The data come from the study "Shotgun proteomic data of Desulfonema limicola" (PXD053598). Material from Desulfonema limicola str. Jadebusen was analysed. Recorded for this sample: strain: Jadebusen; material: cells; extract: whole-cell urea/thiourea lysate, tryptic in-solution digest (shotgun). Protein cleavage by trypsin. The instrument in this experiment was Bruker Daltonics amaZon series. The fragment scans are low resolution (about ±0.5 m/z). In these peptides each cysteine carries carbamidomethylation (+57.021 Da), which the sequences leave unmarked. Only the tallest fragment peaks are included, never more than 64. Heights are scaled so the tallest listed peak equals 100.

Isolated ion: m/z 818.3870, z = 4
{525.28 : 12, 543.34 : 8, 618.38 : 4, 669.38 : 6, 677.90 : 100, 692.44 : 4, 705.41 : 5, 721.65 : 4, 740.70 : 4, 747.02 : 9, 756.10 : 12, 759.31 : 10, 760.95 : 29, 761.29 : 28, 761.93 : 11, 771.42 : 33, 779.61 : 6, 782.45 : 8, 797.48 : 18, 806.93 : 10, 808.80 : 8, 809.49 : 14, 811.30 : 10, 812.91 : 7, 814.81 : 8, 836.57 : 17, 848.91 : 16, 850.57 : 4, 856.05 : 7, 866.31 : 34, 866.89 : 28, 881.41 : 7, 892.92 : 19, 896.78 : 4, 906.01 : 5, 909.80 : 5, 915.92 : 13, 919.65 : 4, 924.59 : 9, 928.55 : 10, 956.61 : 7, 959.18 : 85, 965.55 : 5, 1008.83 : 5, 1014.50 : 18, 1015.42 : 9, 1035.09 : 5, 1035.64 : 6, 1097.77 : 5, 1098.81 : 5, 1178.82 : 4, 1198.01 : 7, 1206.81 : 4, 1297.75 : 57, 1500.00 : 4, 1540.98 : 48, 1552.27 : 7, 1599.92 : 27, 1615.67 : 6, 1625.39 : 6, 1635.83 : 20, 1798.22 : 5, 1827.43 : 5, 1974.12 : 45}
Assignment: MVPLAAEHGSDFCALMWGPDGLPRDENER - 99%
Modified residues: only the fixed ones; Formula: C140H212N40O45S3; Mass error: +15.2 ppm; Backbone bonds with an ion: 9 of 28; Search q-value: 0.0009; Source protein: Pterin-binding domain-containing protein (dnl_32590, A0A975B947); Order not fixed by the main ion series: M1-V2, P3-F12, P19-L22, P23-R29
Fragment matches: y12++ (677.90), y14++ (836.57), b16++ (866.31), y15++ (892.92), y7 (915.92), y16-H2O++ (919.65), y16++ (928.55), b17++ (959.18), y17++ (1008.83), y27+++ (1014.50), b22++ (1178.82), y11 (1297.75), y13 (1540.98), b15 (1599.92), b18 (1974.12)